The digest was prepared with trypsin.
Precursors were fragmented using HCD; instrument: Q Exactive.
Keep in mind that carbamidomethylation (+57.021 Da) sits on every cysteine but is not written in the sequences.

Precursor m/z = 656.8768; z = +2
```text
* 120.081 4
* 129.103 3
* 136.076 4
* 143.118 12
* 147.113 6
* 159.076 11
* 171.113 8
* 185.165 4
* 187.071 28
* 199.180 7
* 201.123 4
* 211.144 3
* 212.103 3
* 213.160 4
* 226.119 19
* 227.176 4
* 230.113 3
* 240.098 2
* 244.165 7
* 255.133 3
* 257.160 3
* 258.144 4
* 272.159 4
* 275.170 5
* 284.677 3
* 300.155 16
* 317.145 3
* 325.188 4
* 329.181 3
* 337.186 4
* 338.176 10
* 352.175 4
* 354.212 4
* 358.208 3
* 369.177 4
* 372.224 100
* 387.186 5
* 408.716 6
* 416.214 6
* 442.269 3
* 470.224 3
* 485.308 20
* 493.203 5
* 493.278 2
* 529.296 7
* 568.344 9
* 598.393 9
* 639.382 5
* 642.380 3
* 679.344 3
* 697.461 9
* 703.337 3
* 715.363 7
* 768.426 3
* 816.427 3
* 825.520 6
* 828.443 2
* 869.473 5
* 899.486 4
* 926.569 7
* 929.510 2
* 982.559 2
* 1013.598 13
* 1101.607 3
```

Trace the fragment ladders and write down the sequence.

Neutral precursor mass: 1311.739 Da, from m/z 656.8768 at charge 2+.

y series from the C-terminal end, starting value H2O + H+ (19.018):
y1 147.113: +128.095 = K
y2 275.170: +128.057 = Q
y3 372.224: +97.054 = P
y4 485.308: +113.084 = L/I
y5 598.393: +113.085 = L/I
y6 697.461: +99.068 = V
y7 825.520: +128.059 = Q
y8 926.569: +101.049 = T
y9 1013.598: +87.029 = S
Step from the last y ion to MH+: 299.15 = a gap that may be L/I + W (this step gives no order)

b series (read from the N-terminus; start 1.007, a proton):
b? 187.071: +186.064 = a gap that may be W, or A + D, or E + G (this step gives no order)
b? 300.155: +113.084 = L/I
b? 387.186: +87.031 = S
b? 715.363: +328.177 = a gap, left open
b? 828.443: +113.080 = L/I

From these steps alone: <186.064>LSTQVLLPQK. Leu and Ile weigh the same, so both are written L.

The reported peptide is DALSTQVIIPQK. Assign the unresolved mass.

186.064: DA, 186.064 by calculation
Whole peptide: calculated 1311.740 Da, measured 1311.739.

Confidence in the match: confident, 99%
Identified fragments:
y1 +K	147.11
y2 +Q	275.17
y3 +P	372.22
y4 +I	485.31
y5 +I	598.39
y6 +V	697.46
y7 +Q	825.52
y8 +T	926.57
y9 +S	1013.60
b2 +DA	187.07
b3 +L	300.16
b4 +S	387.19
b7 +TQV	715.36
b8 +I	828.44
y1-H2O	129.10
y2-H2O	257.16
y2-NH3	258.14
y3-H2O	354.21
b4-H2O	369.18
b5-H2O	470.22
a2	159.08
a3	272.16
int. VI-CO	185.17
int. II-CO	199.18
int. LS	201.12
int. IP	211.14
int. TQ-H2O	212.10
int. VI	213.16
int. PQ	226.12
int. II	227.18
int. TQ	230.11
int. STQ	317.15
int. TQV	329.18
int. STQV	416.21
int. TQVI	442.27